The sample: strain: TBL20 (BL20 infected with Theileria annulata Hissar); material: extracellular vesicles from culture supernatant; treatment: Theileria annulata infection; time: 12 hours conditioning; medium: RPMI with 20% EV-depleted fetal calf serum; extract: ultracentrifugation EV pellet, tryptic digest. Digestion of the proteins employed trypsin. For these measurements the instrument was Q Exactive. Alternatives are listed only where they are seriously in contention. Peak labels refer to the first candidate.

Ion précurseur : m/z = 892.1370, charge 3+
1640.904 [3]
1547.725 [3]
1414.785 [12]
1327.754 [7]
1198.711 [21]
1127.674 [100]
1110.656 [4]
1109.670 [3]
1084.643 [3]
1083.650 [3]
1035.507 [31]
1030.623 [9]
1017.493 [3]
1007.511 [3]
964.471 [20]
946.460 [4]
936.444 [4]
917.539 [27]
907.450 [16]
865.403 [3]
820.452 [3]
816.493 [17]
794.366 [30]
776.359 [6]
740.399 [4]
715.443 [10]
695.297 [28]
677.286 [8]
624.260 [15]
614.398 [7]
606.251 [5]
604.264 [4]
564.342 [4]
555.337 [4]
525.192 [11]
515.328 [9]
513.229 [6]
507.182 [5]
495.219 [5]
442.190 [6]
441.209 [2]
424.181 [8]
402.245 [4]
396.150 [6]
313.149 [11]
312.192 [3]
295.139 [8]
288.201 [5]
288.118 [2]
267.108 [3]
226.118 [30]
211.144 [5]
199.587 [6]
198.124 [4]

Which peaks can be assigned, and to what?
y2 +IR (288.201), y3 +N (402.245), y4 +I (515.328), y5 +V (614.398), y6 +T (715.443), y7 +T (816.493), y8 +T (917.539), y9 +L (1030.623), y10 +P (1127.674), y10²⁺ (564.342), y11 +A (1198.711), y12 +Q[Deamidated] (1327.754), y13 +S (1414.785), y15²⁺ +PQ (820.452), b3 +EEH (396.150), b4 +E (525.192), b5 +V (624.260), b6 +A (695.297), b7 +V (794.366), b8 +L (907.450), b9 +G (964.471), b10 +A (1035.507), b15 (1547.725), y10-H2O (1109.670), y10-NH3 (1110.656), y10-H2O²⁺ (555.337), b4-H2O (507.182), b5-H2O (606.251), b6-H2O (677.286), b7-H2O (776.359), b9-H2O (946.460), b10-H2O (1017.493), a10 (1007.511), internal PQ-CO (198.124), internal PL (211.144), internal PQ (226.118), internal EH (267.108), internal SQ[Deamidated]A (288.118), internal PQS-H2O (295.139), internal PLT (312.192), internal PQS (313.149), internal PQSQ[Deamidated] (442.190), internal EHEV (495.219), internal PQSQ[Deamidated]A (513.229)

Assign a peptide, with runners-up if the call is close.
EEHEVAVLGAPQSQ[Deamidated]APLTTTVINIR [very likely, 95%]

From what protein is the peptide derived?
Interferon-induced transmembrane protein 1 (A0A3Q1MA43), residues 86 to 110 (other genes whose proteins hold it: 5).

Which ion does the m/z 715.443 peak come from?
That peak, m/z 715.443, is y6: the last 6 residues (TVINIR), charge 1+.

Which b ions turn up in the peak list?
b3, b4, b5, b6, b7, b8, b9, b10 and b15.